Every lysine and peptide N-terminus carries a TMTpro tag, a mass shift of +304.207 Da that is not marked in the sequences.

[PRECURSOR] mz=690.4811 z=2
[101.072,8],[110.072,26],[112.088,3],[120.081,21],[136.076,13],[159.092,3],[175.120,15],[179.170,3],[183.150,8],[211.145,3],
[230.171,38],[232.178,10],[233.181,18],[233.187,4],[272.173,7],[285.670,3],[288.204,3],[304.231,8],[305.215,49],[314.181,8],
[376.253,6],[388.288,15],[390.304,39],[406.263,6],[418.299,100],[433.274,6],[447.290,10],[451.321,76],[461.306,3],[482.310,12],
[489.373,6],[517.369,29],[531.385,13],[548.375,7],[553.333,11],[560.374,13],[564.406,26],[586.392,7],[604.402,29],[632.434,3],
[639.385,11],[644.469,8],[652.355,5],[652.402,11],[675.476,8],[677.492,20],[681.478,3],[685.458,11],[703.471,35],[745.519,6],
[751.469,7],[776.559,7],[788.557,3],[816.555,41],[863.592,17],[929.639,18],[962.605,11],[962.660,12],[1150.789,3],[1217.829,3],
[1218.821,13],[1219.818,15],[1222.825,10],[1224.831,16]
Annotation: {"y1 +K": 451.321, "y2 +I": 564.406, "y3 +L": 677.492, "y4 +V": 776.559, "y5 +S": 863.592, "y6 +V": 962.660, "b1 +L": 418.299, "b2 +V": 517.369, "b3 +S": 604.402, "b4 +V": 703.471, "b5 +L": 816.555, "b6 +I": 929.639, "b3-H2O": 586.392, "b4-H2O": 685.458, "a1": 390.304, "a2": 489.373, "a4": 675.476, "a5": 788.557, "precursor-H2O²⁺": 681.478, "intact tag": 305.215}
First choice: LVSVLIK, 0.50 or LVSVLLK, 0.50
Observed mass: 1378.948 Da

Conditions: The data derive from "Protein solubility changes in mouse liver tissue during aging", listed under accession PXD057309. The sample analysed here came from Mus musculus. Sample details: run type: fraction series; material: liver; fraction: 22. The digesting enzyme was trypsin. Peptides were fragmented with HCD and the spectra were recorded on Orbitrap Exploris 480.